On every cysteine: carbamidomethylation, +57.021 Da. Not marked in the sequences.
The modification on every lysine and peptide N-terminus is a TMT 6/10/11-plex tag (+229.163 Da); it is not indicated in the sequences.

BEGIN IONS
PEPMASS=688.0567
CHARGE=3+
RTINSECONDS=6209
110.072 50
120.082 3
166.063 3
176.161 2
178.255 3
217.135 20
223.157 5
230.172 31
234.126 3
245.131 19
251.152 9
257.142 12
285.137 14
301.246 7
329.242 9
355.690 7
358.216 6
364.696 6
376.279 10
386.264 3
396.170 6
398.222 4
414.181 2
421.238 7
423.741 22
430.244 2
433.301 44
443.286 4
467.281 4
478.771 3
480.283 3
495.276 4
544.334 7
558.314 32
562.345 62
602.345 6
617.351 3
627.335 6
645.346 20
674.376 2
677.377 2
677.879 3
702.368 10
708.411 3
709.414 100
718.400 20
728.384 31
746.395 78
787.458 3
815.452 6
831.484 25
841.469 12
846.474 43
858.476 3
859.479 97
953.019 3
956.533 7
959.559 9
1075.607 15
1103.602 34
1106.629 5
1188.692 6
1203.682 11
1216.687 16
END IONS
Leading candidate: VGGDSTLPFLHFEGK - confident
Chemical formula: C90[13C]8H150N20[15N]2O26 | Monoisotopic mass: 2061.1301 Da | Precursor mass error: +8.8 ppm | Explained intensity: 93% | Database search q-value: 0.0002 | Protein: CO dehydrogenase/acetyl-CoA synthase delta subunit, TIM barrel (Dhaf_2793, B8FX98) | Position in protein: 35-49 | Protein's organism: Desulfitobacterium hafniense | Order taken from the database: none
Peak annotations: 376.279 is y_1, 433.301 is y_2, 562.345 is y_3, 709.414 is y_4, 846.474 is y_5, 423.741 is y_5^2, 959.559 is y_6, 480.283 is y_6^2, 1106.629 is y_7, 1203.682 is y_8, 602.345 is y_8^2, 329.242 is b_1, 386.264 is b_2, 443.286 is b_3, 558.314 is b_4, 645.346 is b_5, 746.395 is b_6, 859.479 is b_7, 956.533 is b_8, 1103.602 is b_9, 1216.687 is b_10, 677.377 is b_11^2, 544.334 is y_3-H2O, 627.335 is b_5-H2O, 728.384 is b_6-H2O, 841.469 is b_7-H2O, 301.246 is a_1, 617.351 is a_5, 718.400 is a_6, 831.484 is a_7, 1075.607 is a_9, 1188.692 is a_10, 217.135 is internal PF-CO, 223.157 is internal LH-CO, 245.131 is internal PF, 251.152 is internal LH, 257.142 is internal HF-CO, 285.137 is internal HF, 358.216 is internal LPF, 396.170 is internal HFE-H2O, 398.222 is internal FLH, 414.181 is internal HFE, 495.276 is internal PFLH, 110.072 is imm. H, 120.082 is imm. F, 230.172 is tag ion, 677.879 is b_11^2 iso1

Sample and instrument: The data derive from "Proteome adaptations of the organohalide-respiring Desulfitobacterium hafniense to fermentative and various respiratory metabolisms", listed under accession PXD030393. Origin (species): Desulfitobacterium hafniense DCB-2. The sample: strain: DCB-2; material: cells; extract: OFF-Gel peptide fraction; fraction: 02. Digestion: trypsin. Note that the data were acquired on Orbitrap Fusion Lumos with HCD fragmentation.